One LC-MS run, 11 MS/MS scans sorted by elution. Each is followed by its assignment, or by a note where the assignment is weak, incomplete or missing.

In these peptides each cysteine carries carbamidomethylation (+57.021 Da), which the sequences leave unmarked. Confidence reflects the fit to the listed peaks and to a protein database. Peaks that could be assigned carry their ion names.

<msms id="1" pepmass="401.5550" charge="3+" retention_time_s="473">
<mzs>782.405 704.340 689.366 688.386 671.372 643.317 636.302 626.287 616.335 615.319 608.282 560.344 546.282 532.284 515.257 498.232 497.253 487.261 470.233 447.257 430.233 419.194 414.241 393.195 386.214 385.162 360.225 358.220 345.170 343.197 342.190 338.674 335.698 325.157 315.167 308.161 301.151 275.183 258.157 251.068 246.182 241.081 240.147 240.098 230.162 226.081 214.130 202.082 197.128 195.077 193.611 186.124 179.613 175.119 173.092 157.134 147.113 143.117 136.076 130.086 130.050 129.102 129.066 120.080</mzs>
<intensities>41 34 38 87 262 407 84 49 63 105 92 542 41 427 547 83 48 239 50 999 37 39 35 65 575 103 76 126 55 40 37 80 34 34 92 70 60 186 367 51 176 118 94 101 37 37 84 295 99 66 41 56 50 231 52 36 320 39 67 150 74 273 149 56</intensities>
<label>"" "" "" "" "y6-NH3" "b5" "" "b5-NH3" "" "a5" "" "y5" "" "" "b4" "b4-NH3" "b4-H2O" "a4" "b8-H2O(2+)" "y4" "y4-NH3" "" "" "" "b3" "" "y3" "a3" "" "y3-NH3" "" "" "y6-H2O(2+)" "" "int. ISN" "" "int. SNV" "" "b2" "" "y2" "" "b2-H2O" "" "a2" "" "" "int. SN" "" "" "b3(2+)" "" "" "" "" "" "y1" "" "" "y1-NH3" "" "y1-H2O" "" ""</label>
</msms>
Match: RTQEQISNVK
Confidence in the match: 0.99
Error: +1.4 ppm
Protein match: Isoform 2 of Nebulette (NEBL, O76041-2)
Position in protein: 112-121
Protein's organism: Homo sapiens

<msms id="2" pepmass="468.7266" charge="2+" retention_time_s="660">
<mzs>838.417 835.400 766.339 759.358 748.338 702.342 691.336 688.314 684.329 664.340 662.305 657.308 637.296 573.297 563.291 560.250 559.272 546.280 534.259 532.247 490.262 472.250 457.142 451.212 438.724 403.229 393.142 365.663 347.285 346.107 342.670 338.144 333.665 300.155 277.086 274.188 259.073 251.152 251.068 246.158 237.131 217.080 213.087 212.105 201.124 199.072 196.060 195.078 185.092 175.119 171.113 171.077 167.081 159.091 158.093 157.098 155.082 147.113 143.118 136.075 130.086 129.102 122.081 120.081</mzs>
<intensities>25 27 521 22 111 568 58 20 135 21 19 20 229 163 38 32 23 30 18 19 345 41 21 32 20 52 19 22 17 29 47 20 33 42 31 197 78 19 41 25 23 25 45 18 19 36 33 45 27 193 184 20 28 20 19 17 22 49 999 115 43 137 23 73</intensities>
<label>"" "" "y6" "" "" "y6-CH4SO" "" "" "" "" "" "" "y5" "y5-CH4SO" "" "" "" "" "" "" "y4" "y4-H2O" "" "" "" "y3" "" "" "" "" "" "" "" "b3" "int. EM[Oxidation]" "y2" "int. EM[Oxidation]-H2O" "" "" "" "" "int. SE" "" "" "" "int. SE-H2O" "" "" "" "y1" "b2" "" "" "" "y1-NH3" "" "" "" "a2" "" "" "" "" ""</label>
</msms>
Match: GIEM[Oxidation]SEVR
Confidence in the match: 0.99
Error: +0.4 ppm
Protein match: Dihydrolipoyl dehydrogenase, mitochondrial (DLD, P09622)
Position in protein: 110-117
Protein's organism: Homo sapiens

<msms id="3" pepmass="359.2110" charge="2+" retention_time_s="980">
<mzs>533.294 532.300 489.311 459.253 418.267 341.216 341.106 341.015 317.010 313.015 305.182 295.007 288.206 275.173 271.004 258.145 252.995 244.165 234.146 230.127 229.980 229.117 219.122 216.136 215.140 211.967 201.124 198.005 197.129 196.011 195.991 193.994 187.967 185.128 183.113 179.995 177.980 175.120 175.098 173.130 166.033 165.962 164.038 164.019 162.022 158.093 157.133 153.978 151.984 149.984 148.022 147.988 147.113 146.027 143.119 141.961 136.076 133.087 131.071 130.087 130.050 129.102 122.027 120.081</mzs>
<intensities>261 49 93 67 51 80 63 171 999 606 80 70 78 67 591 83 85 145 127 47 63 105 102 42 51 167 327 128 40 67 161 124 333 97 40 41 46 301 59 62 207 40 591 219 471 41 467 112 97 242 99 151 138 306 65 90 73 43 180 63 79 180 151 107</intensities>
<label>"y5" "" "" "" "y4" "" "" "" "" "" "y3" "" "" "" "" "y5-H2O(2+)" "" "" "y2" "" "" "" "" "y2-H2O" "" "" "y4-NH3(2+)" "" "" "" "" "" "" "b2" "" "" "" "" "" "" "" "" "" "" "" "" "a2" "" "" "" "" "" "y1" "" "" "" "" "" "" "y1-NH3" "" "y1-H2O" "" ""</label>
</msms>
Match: AIDLASK
Confidence in the match: 0.98
Error: +0.8 ppm
Protein match: Vacuolar protein sorting-associated protein 4B (VPS4B, O75351)
Position in protein: 11-17
Protein's organism: Homo sapiens

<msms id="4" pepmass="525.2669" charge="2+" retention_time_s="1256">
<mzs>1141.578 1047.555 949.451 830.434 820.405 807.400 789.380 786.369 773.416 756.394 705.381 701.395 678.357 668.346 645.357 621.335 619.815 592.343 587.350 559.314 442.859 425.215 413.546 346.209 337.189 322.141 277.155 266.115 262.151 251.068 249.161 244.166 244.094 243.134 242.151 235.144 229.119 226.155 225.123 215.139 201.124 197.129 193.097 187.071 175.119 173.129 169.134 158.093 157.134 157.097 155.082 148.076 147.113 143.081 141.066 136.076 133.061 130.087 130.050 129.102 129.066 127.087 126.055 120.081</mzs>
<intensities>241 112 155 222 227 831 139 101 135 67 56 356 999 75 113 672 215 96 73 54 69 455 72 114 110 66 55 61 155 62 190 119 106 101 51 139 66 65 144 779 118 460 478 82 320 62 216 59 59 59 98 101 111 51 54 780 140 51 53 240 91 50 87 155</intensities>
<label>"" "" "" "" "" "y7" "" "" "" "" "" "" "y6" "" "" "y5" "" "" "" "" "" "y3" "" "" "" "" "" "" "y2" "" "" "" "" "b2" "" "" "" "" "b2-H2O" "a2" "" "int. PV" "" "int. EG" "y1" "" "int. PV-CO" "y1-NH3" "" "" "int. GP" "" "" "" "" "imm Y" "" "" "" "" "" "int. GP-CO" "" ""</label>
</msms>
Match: ELEGPVYSR
Confidence in the match: 0.99
Error: +0.3 ppm
Protein match: SLIT-ROBO Rho GTPase-activating protein 2 (SRGAP2, O75044)
Position in protein: 684-692
Protein's organism: Homo sapiens

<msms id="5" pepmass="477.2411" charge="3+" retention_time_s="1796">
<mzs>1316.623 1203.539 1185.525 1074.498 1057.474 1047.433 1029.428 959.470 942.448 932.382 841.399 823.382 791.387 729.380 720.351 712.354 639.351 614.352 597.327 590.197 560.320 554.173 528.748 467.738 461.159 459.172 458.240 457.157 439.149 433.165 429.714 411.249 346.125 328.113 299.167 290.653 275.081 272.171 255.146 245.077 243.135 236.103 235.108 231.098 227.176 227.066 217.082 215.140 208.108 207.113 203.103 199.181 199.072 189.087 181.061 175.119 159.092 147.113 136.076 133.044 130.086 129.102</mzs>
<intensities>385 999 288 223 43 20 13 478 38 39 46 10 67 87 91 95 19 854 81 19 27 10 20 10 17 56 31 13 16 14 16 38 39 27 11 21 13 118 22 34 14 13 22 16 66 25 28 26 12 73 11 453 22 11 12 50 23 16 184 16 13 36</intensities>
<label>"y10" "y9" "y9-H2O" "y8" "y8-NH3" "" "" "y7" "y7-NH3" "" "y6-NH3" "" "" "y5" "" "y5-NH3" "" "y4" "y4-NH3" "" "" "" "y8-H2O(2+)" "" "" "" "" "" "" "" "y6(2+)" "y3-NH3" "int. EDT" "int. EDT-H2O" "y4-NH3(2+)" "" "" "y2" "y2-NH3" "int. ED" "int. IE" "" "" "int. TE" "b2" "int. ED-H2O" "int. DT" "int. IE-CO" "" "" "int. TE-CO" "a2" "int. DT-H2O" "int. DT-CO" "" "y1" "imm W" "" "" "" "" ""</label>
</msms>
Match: LIEDTEDWRPR
Confidence in the match: 0.99
Error: +1.2 ppm
Protein match: PDZ and LIM domain protein 5 (PDLIM5, Q96HC4)
Position in protein: 264-274
Protein's organism: Homo sapiens

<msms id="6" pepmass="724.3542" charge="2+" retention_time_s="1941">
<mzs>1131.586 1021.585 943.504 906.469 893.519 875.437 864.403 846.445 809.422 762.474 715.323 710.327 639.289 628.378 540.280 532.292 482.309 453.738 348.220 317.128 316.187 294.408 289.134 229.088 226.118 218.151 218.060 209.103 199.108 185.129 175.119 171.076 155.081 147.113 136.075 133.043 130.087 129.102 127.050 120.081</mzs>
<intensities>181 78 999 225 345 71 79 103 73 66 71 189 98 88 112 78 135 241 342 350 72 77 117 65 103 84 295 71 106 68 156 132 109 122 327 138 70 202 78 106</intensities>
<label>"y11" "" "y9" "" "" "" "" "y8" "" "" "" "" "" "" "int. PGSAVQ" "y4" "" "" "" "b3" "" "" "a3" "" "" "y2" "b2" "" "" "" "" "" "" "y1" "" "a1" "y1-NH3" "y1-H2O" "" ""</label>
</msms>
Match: CGVSTPGSAVQWAK
Confidence in the match: 0.99
Error: +0.9 ppm
Protein match: Nephrin (NPHS1, O60500)
Position in protein: 53-66
Protein's organism: Homo sapiens

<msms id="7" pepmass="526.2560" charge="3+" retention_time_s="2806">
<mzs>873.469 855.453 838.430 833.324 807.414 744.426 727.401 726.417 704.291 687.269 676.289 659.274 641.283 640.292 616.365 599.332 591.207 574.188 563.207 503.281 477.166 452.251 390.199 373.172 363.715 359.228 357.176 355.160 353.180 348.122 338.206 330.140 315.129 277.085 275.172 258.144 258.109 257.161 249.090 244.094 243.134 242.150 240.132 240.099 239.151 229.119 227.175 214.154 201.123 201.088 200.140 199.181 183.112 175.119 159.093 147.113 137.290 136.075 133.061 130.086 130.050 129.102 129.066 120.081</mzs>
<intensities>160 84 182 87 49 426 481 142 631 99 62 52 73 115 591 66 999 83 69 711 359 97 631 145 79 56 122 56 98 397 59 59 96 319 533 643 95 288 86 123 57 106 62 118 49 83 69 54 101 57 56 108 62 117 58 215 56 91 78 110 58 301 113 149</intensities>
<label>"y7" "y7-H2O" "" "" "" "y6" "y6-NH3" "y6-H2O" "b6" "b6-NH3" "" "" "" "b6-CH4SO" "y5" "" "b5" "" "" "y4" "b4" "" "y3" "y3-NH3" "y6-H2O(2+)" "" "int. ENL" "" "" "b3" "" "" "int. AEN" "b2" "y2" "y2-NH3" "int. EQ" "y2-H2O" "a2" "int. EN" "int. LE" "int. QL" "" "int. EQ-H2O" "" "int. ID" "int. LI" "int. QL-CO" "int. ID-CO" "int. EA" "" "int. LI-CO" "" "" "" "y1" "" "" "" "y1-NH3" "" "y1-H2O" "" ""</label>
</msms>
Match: M[Oxidation]EAENLEQLIDQK
Confidence in the match: 0.99
Error: +0.7 ppm
Protein match: Laminin subunit gamma-1 (LAMC1, P11047)
Position in protein: 1291-1303
Protein's organism: Homo sapiens

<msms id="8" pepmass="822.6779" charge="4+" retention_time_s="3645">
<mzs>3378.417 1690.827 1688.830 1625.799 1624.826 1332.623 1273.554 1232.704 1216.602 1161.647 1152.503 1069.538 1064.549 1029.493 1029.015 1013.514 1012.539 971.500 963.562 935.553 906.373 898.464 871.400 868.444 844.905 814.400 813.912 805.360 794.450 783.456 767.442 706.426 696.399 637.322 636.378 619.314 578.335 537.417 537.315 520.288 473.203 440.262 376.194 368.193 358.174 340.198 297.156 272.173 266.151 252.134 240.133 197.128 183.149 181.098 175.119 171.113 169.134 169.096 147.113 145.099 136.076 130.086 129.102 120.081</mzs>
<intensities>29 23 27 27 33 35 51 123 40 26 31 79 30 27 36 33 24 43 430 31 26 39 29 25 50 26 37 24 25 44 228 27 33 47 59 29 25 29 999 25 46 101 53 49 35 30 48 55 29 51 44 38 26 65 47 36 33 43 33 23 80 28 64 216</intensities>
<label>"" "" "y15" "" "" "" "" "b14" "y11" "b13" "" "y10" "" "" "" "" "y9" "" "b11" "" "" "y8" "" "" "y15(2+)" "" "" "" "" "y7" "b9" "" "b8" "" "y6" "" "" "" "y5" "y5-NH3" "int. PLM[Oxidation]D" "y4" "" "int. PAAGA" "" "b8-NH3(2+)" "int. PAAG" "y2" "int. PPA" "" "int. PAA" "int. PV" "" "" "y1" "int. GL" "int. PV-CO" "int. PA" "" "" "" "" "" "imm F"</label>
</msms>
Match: KPAAGLSAAPVPTAPAAGAPLM[Oxidation]DFGNDFVPPAPR
Confidence in the match: 0.90
Error: +0.5 ppm
Protein match: Reticulon-4 (RTN4, Q9NQC3)
Position in protein: 58-91
Protein's organism: Homo sapiens

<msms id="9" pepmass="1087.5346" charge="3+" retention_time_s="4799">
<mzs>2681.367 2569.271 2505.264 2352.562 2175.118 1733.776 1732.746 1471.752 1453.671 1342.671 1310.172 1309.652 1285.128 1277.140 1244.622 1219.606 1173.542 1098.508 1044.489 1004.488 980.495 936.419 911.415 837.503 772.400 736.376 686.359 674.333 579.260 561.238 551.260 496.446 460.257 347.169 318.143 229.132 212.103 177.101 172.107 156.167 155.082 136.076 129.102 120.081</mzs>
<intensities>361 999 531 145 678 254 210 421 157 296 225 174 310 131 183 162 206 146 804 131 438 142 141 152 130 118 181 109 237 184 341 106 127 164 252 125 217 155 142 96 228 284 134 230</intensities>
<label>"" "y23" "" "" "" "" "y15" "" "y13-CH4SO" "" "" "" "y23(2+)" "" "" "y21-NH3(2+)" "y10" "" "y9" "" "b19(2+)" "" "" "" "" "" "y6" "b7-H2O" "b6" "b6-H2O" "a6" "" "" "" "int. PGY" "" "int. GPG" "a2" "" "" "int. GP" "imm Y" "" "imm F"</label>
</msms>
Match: GFGPGYLGGFLLVLHSQTDQEPTCPLGM[Oxidation]PR
Confidence in the match: 0.60
Next best: none of these - 0.40

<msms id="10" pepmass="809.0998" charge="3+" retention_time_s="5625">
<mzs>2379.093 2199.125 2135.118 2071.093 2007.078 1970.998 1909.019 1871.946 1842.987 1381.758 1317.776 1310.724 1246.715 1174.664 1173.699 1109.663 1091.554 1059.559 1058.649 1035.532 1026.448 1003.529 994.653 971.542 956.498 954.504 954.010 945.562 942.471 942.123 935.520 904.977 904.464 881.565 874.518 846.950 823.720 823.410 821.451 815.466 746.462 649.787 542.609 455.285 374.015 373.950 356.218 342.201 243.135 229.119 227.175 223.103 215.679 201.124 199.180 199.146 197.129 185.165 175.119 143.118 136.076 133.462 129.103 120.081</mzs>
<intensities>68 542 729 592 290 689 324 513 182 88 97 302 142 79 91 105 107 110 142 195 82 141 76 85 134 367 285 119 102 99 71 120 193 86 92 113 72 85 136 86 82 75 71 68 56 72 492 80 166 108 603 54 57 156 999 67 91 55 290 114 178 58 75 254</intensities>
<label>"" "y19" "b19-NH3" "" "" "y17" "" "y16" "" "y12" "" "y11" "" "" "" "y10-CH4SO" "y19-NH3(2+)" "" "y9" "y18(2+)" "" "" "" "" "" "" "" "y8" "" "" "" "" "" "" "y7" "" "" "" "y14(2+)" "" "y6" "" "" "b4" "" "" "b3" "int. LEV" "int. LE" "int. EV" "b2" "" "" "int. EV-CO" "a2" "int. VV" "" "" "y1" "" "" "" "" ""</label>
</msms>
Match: LLEVVDDM[Oxidation]LAHDIAQLM[Oxidation]VLVR
Confidence in the match: 0.99
Error: +0.8 ppm
Protein match: EH domain-containing protein 3 (EHD3, Q9NZN3)
Position in protein: 378-398
Protein's organism: Homo sapiens

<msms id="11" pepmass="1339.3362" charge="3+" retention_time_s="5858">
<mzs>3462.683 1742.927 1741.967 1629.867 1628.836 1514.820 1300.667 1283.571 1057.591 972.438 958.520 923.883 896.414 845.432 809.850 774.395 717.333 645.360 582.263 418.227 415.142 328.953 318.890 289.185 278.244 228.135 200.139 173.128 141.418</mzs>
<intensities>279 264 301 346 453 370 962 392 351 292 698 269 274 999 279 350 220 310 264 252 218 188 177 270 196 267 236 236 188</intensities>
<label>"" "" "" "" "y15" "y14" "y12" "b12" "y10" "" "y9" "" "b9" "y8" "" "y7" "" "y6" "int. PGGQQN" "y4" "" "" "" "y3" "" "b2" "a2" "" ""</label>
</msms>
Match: NLPGGQQNSSWNFSEDTVISILNTINEVIAENLEAAK
Confidence in the match: 0.90
Error: +1.4 ppm
Protein match: Catenin delta-1 (CTNND1, O60716)
Position in protein: 758-794
Protein's organism: Homo sapiens

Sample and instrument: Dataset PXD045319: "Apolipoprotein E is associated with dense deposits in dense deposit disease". The sample analysed here came from Homo sapiens. Experimental condition: material: laser-microdissected glomeruli (FFPE kidney biopsy). Cleavage enzyme: trypsin.